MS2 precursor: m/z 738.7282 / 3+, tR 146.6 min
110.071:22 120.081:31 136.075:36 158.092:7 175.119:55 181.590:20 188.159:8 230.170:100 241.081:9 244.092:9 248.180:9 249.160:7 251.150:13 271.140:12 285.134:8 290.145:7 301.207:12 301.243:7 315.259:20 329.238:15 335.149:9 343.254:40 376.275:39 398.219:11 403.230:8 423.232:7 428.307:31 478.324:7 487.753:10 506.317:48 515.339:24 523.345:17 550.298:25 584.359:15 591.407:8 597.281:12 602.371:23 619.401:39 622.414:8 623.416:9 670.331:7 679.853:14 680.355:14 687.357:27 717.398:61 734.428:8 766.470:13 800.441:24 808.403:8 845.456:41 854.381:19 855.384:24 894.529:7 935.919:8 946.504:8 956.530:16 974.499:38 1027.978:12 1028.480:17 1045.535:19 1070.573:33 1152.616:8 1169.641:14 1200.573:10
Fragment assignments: {"110.071": "immonium H", "120.081": "immonium F", "158.092": "y1-NH3", "175.119": "y1", "230.170": "tag ion", "244.092": "int(DQ)", "251.150": "int(LH)", "271.140": "int(VNG)", "285.134": "int(HF)", "290.145": "y2", "301.243": "a1", "329.238": "b1", "398.219": "int(LHF)", "403.230": "y3", "428.307": "b2", "515.339": "b3", "550.298": "y4", "584.359": "b4-H2O", "602.371": "b4", "670.331": "y5-NH3", "687.357": "y5", "717.398": "b5", "800.441": "y6", "845.456": "b6", "946.504": "a7", "956.530": "y8", "974.499": "b7", "1045.535": "b8", "1070.573": "y9", "1152.616": "y10-NH3", "1169.641": "y10"}
Potential peptides:
#1 [+229.1629]-VVSSDQEAVNGVLHFIDR (firm)
Chemical formula: C94[13C]4H157N26[15N]O31 | Calculated mass: 2213.1643 Da | Share of listed intensity explained: 58% | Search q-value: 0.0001

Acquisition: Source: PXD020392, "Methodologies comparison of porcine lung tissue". The sample was sourced from Sus scrofa domesticus. The sample: material: lung tissue; tmt mix: control and hydrogen sulfide inhalation lung samples; fraction: fraction 4. Enzyme used for proteolysis: trypsin. These are HCD spectra acquired on Orbitrap Fusion Lumos.